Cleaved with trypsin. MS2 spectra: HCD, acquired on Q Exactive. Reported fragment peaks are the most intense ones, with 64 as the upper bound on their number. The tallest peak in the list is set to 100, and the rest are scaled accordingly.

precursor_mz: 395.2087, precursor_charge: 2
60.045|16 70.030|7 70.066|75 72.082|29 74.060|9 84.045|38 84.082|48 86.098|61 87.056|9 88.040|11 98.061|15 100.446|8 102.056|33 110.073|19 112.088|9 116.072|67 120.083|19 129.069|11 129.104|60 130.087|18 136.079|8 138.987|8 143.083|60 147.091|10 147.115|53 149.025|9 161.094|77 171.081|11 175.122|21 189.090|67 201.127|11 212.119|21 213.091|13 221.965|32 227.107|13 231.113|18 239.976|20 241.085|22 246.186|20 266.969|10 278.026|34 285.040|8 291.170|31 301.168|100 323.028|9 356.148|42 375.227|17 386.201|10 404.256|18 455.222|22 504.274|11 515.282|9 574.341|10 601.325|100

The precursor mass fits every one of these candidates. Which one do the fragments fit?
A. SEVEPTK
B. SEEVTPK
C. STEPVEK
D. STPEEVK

D fits best.

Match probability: 98%
Fragment matches:
* 147.115 = y1
* 246.186 = y2
* 375.227 = y3
* 504.274 = y4
* 601.325 = y5
* 301.168 = y5++
* 189.090 = b2
* 129.104 = y1-H2O
* 130.087 = y1-NH3
* 171.081 = b2-H2O
* 60.045 = a1
* 161.094 = a2
* 386.201 = parent-H2O++
* 356.148 = PEE internal
* 455.222 = PEEV internal
* 70.066 = immonium P
* 72.082 = immonium V
* 74.060 = immonium T
* 84.045 = immonium E-H2O
* 84.082 = immonium K-NH3
* 102.056 = immonium E